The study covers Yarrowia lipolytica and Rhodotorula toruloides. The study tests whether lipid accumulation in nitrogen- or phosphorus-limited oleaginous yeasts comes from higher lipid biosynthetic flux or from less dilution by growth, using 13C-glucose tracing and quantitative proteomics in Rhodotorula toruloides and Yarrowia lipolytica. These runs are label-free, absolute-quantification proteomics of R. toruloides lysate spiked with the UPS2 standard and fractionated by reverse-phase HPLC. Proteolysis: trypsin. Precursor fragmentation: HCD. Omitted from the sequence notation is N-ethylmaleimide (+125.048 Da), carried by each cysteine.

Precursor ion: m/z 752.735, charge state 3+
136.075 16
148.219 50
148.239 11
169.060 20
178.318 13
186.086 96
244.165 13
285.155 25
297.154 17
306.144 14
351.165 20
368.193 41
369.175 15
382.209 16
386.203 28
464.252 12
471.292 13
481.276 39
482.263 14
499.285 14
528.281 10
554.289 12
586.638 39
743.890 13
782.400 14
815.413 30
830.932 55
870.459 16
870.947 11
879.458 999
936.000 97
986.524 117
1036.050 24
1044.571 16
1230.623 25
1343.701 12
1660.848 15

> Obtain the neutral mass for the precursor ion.
Mass (neutral) 2255.183 Da, computed as (m/z − 1.00728) × 3.

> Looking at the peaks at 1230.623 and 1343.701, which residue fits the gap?
That is a gap of 113.078, so it matches leucine or isoleucine (L/I) (residue mass 113.084).

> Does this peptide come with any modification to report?
No, nothing to report.

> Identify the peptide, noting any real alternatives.
ANVTLPPGYIWGVTSNRWPK
Confidence in the match: confident, 99%

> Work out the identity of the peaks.
136.08	imm. Y
169.06	b2-NH3
186.09	b2
244.17	y2
285.16	b3
368.19	b4-H2O
369.18	b4-NH3
386.20	b4
471.29	a5
481.28	b5-H2O
482.26	b5-NH3
499.29	b5
528.28	int PPGYI
782.40	y13^2
830.93	y14^2
870.46	y7-H2O
870.95	y15-NH3^2
879.46	y15^2
936.00	y16^2
986.52	y17^2
1036.05	y18^2
1230.62	y10
1343.70	y11
1660.85	y14